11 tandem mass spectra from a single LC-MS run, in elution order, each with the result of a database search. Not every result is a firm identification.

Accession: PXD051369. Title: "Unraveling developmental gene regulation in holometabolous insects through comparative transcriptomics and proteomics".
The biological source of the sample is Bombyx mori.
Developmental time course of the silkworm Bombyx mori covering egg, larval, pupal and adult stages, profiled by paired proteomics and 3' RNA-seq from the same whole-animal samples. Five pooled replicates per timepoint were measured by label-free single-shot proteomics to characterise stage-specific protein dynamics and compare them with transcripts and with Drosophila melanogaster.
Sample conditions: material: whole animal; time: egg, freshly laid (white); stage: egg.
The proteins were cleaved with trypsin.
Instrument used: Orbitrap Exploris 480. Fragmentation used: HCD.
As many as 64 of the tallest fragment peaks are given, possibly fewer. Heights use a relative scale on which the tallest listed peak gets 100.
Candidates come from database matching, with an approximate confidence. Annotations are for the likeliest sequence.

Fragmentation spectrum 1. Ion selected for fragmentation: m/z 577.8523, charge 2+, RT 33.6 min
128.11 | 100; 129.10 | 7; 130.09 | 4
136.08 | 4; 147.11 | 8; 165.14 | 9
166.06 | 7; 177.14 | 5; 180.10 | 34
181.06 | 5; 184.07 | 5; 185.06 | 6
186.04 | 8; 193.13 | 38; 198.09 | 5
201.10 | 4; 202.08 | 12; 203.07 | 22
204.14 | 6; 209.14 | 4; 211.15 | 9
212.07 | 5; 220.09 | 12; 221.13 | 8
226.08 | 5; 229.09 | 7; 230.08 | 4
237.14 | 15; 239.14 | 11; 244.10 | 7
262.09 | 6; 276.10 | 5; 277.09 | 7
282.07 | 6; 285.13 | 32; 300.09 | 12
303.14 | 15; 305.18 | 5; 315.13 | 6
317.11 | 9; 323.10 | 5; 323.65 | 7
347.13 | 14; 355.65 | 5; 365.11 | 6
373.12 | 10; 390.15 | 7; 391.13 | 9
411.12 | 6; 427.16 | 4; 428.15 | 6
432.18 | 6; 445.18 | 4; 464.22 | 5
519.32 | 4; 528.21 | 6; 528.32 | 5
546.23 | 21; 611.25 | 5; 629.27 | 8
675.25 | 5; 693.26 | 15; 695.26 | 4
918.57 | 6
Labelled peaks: y1 +K at 147.11, y2 +G at 204.14, y3 +T at 305.18, y5 +TL at 519.32, y8 +TK[Carbamidomethyl]L at 918.57, y9++ +H at 528.32, b2 +VH at 237.14, y1-H2O at 129.10, y1-NH3 at 130.09, a2 at 209.14
First choice: VHTK[Carbamidomethyl]LTLTGK
Certainty: 35%

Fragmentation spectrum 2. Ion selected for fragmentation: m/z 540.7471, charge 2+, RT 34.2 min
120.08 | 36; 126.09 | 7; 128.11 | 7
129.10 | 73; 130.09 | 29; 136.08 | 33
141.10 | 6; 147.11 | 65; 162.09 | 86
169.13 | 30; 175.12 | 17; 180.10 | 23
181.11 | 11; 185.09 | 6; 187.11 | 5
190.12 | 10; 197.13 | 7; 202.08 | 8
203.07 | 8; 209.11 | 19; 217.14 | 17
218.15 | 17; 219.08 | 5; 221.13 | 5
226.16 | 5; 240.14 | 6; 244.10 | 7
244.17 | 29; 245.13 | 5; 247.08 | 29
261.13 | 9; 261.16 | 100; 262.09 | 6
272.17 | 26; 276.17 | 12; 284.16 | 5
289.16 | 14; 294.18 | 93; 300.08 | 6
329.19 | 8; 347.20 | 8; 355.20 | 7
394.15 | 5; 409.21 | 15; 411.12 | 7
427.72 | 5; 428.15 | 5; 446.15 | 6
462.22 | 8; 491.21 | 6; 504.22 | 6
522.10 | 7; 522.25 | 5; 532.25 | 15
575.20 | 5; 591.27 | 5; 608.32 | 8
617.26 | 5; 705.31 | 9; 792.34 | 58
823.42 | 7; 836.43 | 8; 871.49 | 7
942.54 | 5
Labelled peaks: y1 +K at 147.11, y2 +A at 218.15, y3 +E at 347.20, y4 +D at 462.22, y5 +E at 591.27, y6 +N at 705.31, y7 +S at 792.34, b1 +[Delta:H(2)C(2)]-V at 126.09, b2 +Y at 289.16, y1-H2O at 129.10, y1-NH3 at 130.09, y3-H2O at 329.19, a2 at 261.16, internal-SNED at 446.15, immonium Y at 136.08
First choice: [Delta:H(2)C(2)]-VYSNEDEAK
Certainty: 80%

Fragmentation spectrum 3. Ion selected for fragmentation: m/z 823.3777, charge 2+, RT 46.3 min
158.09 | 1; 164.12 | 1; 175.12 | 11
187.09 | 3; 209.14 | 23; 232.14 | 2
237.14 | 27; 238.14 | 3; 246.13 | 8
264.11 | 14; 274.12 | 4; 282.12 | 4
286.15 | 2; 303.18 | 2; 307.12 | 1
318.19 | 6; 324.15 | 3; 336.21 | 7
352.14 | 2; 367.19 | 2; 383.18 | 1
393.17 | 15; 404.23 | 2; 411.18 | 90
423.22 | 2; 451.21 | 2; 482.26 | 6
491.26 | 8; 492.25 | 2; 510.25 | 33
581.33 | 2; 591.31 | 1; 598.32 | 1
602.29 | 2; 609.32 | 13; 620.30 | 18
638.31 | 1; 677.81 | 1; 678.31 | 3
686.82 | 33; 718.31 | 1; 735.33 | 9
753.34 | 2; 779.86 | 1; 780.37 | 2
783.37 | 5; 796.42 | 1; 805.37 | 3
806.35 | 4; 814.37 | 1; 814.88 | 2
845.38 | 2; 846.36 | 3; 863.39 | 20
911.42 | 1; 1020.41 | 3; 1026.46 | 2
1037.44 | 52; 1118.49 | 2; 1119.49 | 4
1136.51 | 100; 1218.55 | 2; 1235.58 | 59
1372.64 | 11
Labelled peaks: no ion series assigned
First choice: no confident match

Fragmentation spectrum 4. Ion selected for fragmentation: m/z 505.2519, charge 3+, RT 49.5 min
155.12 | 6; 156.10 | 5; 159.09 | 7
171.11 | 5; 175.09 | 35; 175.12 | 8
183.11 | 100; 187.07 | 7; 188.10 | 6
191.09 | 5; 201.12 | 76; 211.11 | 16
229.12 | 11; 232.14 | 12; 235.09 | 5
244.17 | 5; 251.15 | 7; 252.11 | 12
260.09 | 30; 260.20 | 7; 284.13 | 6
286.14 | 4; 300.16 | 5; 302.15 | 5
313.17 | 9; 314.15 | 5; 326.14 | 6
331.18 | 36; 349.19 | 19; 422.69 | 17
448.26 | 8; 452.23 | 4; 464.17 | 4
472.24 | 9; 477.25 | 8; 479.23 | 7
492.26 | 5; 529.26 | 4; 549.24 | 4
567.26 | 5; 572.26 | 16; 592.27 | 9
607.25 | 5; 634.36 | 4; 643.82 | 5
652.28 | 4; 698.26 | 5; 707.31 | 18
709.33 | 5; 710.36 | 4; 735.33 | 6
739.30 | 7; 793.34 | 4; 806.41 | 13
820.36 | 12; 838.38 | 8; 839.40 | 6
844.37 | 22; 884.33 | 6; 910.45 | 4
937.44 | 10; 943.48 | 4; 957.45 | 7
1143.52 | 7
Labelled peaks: y2 +W[Oxidation]K at 349.19, y3 +V at 448.26, y5 +SV at 634.36, y7 +GD at 806.41, y8 +H at 943.48, y8++ at 472.24, y9++ +N at 529.26, b2 +EV at 229.12, y2-H2O at 331.18, b2-H2O at 211.11, b3-H2O at 326.14, a2 at 201.12, internal-GDS at 260.09, immonium W at 159.09
First choice: EVDINHGDSVVW[Oxidation]K
Certainty: 75%

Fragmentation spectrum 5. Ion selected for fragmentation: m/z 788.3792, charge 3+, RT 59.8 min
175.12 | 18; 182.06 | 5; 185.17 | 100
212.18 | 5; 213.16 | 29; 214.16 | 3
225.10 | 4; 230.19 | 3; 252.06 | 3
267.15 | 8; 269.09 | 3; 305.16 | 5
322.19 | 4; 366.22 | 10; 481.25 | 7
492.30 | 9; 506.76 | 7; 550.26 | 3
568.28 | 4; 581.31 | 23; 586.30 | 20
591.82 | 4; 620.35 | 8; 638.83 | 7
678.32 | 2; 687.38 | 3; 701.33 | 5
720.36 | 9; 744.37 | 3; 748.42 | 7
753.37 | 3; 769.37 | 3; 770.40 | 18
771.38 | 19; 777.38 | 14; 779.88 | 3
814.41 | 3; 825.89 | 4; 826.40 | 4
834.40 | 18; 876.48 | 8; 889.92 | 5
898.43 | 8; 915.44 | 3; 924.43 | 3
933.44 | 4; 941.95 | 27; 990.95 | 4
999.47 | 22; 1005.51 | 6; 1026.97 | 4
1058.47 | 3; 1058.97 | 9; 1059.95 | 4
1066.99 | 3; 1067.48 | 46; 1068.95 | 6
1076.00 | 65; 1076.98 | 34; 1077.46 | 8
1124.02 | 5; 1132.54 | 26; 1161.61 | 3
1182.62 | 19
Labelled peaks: y1 +R at 175.12, y2 +F at 322.19, y4 +GL at 492.30, y5 +Q at 620.35, y6 +Q at 748.42, y7 +Q at 876.48, y8 +E at 1005.51, y9 +R at 1161.61, y9++ at 581.31, y10++ +D at 638.83, y11++ +Y at 720.36, y12++ +N at 777.38, y13++ +N at 834.40, y14++ +Q at 898.43, y15++ +S at 941.95, y16++ +D at 999.47, y17++ +H[Oxidation] at 1076.00, y18++ +I at 1132.54, b2 +VI at 213.16, b3 +H[Oxidation] at 366.22, b4 +D at 481.25, b5 +S at 568.28, b8 +QNN at 924.43, y2-NH3 at 305.16, y13-NH3++ at 825.89, y14-NH3++ at 889.92, y15-NH3++ at 933.44, y16-NH3++ at 990.95, y17-H2O++ at 1066.99, y17-NH3++ at 1067.48, y18-NH3++ at 1124.02, b5-H2O at 550.26, b6-H2O at 678.32, a2 at 185.17, internal-IH[Oxidation] at 267.15, internal-H[Oxidation]D at 269.09, y13-NH3++ 13C at 826.40
First choice: VIH[Oxidation]DSQNNYDREQQQGLFR
Certainty: 90%
Bonds covered: 17 of 18

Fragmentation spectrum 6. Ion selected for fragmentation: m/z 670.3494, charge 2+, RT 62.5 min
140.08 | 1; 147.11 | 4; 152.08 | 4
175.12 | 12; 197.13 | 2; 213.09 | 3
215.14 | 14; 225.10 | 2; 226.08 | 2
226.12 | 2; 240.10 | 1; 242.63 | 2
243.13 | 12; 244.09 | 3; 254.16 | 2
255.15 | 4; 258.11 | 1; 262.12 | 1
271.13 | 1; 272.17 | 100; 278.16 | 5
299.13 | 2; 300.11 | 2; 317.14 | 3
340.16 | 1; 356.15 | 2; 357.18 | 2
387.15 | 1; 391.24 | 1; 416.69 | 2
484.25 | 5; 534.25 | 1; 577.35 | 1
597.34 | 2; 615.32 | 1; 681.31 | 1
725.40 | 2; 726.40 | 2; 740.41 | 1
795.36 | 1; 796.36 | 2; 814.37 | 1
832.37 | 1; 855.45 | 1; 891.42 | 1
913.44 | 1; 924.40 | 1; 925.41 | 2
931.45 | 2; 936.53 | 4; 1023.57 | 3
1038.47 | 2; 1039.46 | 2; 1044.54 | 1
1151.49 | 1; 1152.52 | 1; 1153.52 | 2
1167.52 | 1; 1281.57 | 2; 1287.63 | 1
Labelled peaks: y1 +K at 147.11, y2 +M at 278.16, y3 +I at 391.24, y5 +SV at 577.35, y6 +Y at 740.41, y8 +PV at 936.53, y9 +S at 1023.57, b2 +[Acetyl]-HH at 317.14, b2-H2O at 299.13, b7-H2O at 832.37, b7-H2O++ at 416.69, b8-H2O at 931.45, b9-H2O at 1044.54, a1 at 152.08
First choice: [Acetyl]-HHSPVYSVIMK
Certainty: 40%

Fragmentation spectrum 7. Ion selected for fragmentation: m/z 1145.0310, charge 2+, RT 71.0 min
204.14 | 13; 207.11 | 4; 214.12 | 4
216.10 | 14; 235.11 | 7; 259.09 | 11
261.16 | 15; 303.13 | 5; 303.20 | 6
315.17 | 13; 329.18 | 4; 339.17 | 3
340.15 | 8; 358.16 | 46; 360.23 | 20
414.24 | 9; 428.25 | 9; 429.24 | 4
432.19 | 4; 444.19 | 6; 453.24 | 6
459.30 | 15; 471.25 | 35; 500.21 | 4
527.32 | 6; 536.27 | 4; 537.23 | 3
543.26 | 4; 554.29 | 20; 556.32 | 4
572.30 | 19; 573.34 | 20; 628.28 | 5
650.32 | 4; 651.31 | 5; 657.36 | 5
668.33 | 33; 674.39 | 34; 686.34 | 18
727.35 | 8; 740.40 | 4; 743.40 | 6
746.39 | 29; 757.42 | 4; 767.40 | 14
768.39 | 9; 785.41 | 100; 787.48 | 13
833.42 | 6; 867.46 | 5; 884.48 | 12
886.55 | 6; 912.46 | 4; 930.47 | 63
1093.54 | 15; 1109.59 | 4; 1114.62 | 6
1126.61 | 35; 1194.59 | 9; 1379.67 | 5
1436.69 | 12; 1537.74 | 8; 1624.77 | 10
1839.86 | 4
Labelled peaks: y2 +GK at 204.14, y3 +V at 303.20, y6 +PW[Dioxidation]Q at 746.39, y7 +S at 833.42, y8 +P at 930.47, y9 +Y at 1093.54, y10 +T at 1194.59, y12 +GQ at 1379.67, y13 +G at 1436.69, y14 +T at 1537.74, y15 +S at 1624.77, y17 +SQ at 1839.86, b2 +FS at 235.11, b5 +SQS at 537.23, y4-NH3 at 414.24, y8-H2O at 912.46, b4-H2O at 432.19, a2 at 207.11, internal-TGG at 216.10, internal-SSQ at 303.13, internal-PW[Dioxidation]Q at 444.19, internal-PSPW[Dioxidation] at 500.21, internal-PW[Dioxidation]QV at 543.26, internal-PSPW[Dioxidation]Q at 628.28, internal-PSPW[Dioxidation]QV at 727.35
First choice: FSSQSQSTGGQTYPSPW[Dioxidation]QVGK
Certainty: 90%
Bonds covered: 14 of 20

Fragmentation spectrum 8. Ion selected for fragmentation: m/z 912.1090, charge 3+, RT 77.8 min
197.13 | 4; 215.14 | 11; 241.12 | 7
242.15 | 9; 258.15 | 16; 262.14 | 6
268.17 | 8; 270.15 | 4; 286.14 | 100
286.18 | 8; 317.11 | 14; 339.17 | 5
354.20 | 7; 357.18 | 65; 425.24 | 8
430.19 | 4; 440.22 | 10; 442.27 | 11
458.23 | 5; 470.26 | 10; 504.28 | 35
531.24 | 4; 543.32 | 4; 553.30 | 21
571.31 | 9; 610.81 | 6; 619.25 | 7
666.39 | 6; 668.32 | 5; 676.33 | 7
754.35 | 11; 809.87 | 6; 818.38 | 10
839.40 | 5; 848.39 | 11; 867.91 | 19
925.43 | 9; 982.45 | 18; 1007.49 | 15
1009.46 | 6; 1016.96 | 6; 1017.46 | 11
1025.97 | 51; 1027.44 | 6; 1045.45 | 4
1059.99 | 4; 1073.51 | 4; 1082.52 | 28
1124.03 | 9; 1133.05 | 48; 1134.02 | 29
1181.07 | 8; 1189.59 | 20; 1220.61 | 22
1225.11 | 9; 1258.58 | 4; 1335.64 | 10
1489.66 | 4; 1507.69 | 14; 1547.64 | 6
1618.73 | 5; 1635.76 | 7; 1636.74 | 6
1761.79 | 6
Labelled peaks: y2 +DK at 262.14, y4 +GK[Carbamidomethyl] at 504.28, y6 +GD at 676.33, y7 +Y at 839.40, y9 +PA at 1007.49, y11 +GR at 1220.61, y11++ at 610.81, y12 +D at 1335.64, y12++ at 668.32, y14 +GD at 1507.69, y14++ at 754.35, y15 +Q at 1635.76, y15++ at 818.38, y16++ +V at 867.91, y17++ +D at 925.43, y18++ +N at 982.45, y19++ +S at 1025.97, y20++ +L at 1082.52, b3 +DGL at 286.14, b4 +A at 357.18, b5 +L at 470.26, b6 +T at 571.31, y15-NH3 at 1618.73, y15-NH3++ at 809.87, y19-H2O++ at 1016.96, y19-NH3++ at 1017.46, y20-H2O++ at 1073.51, y21-H2O++ at 1124.03, y22-NH3++ at 1181.07, b4-H2O at 339.17, b6-H2O at 553.30, b7-H2O at 666.39, a3 at 258.15, a5 at 442.27, a6 at 543.32, internal-LT-H2O at 197.13, internal-LT at 215.14, internal-GLA at 242.15, internal-ALT-H2O at 268.17, internal-ALT at 286.18, internal-SND at 317.11
First choice: DGLALTLSNDVQGDDGRPAYGDGK[Carbamidomethyl]DK
Certainty: 70%

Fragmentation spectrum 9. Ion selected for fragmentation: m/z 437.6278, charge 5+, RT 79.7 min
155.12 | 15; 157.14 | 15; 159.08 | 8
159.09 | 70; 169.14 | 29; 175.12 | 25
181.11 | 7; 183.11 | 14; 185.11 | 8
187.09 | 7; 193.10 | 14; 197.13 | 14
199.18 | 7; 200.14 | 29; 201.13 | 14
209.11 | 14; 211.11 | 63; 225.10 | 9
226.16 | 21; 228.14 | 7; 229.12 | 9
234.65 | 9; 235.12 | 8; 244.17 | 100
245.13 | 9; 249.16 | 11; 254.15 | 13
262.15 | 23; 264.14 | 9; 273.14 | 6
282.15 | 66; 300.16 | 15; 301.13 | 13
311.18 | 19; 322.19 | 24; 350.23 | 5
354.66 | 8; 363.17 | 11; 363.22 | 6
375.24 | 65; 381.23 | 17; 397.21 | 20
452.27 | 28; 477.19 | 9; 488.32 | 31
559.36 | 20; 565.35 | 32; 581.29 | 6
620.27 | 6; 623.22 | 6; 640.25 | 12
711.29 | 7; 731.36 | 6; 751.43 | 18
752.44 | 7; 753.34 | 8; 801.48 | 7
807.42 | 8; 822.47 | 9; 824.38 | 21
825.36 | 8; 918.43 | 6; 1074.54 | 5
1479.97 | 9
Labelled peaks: y2 +PK at 244.17, y3 +H at 381.23, y4 +A at 452.27, y5 +L at 565.35, y6 +W at 751.43, y7 +A at 822.47, y9 +HD at 1074.54, y10++ +S at 581.29, y12++ +YH at 731.36, b2 +[Acetyl]-VS at 229.12, b3 +A at 300.16, b4 +P at 397.21, y2-H2O at 226.16, b2-H2O at 211.11, b3-H2O at 282.15, a2 at 201.13, internal-SA at 159.08, internal-PV-CO at 169.14, internal-AH-CO at 181.11, internal-PV at 197.13, internal-NL-CO at 200.14, internal-AH at 209.11, internal-HS at 225.10, internal-NL at 228.14, internal-HP at 235.12, internal-YH-CO at 273.14, internal-YH at 301.13, internal-PVN at 311.18, internal-LAH at 322.19, internal-HSHD at 477.19, immonium W at 159.09
First choice: [Acetyl]-VSAPVNLYHSHDAWLAHPK
Certainty: 90%
Bonds covered: 12 of 18

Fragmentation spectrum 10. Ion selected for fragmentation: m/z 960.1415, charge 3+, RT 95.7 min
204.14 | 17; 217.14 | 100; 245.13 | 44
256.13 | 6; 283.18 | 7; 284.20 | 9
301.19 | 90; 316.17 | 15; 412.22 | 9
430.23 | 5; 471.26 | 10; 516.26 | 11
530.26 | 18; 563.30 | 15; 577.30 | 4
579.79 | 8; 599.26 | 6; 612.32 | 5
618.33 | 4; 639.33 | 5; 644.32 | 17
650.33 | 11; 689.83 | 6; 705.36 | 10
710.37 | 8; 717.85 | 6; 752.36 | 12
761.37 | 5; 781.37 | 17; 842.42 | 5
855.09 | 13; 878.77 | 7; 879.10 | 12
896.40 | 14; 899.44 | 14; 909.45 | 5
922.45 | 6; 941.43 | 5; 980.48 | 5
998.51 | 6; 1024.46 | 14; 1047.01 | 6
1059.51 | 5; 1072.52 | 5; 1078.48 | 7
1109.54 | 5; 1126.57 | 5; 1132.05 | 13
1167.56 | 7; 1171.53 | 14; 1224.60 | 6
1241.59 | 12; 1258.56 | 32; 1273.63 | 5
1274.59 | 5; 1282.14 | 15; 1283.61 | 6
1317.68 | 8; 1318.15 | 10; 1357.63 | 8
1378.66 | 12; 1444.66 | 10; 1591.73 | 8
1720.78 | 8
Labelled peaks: y2 +GK at 204.14, y3 +P at 301.19, y4 +E at 430.23, y5 +F at 577.30, y7 +GA at 705.36, y8 +H at 842.42, y9 +G at 899.44, y10 +V at 998.51, y11 +Q at 1126.57, y12 +D at 1241.59, y13 +H at 1378.66, y13++ at 689.83, y18++ at 1047.01, y22++ at 1282.14, y22+++ at 855.09, y23+++ +A at 878.77, b2 +MI at 245.13, b3 +A at 316.17, y3-H2O at 283.18, y4-H2O at 412.22, y11-NH3 at 1109.54, y22-NH3++ at 1273.63, a2 at 217.14, internal-PTSK[Carbamidomethyl] at 471.26, internal-PTSK[Carbamidomethyl]F at 618.33, y23+++ 13C at 879.10
First choice: MIAPTSK[Carbamidomethyl]FYQYIHDQVGHGAFEPGK
Certainty: 70%

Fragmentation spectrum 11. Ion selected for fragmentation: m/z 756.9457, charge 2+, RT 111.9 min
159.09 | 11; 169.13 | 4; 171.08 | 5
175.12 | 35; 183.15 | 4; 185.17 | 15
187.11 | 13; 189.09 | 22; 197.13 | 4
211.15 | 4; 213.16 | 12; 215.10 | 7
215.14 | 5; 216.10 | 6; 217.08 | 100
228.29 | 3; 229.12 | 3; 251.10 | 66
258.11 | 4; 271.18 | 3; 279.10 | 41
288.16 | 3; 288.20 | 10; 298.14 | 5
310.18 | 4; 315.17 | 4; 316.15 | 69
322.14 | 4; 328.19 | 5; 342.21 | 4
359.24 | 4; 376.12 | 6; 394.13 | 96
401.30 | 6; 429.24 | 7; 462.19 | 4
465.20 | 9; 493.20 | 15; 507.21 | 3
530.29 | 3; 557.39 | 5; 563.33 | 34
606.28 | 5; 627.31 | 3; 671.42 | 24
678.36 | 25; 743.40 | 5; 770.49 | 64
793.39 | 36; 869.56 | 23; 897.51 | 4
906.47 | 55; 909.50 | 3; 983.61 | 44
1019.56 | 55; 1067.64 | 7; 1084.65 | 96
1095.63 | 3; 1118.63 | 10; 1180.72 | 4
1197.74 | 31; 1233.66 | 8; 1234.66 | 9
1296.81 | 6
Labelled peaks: y1 +R at 175.12, y2 +I at 288.20, y5 +NK[Formyl]L at 671.42, y6 +V at 770.49, y7 +V at 869.56, y8 +N at 983.61, y9 +T at 1084.65, y10 +I at 1197.74, y11 +V at 1296.81, b2 +SE at 217.08, b3 +V at 316.15, b4 +I at 429.24, b5 +T at 530.29, b7 +NV at 743.40, y2-NH3 at 271.18, y10-NH3 at 1180.72, b3-H2O at 298.14, b6-NH3 at 627.31, a2 at 189.09, a3 at 288.16, internal-VI-CO at 185.17, internal-IT-H2O at 197.13, internal-VI at 213.16, internal-IT at 215.14, internal-TN at 216.10, internal-EV at 229.12, internal-TNV at 315.17
First choice: SEVITNVVNK[Formyl]LIR
Certainty: 90%
Bonds covered: 9 of 12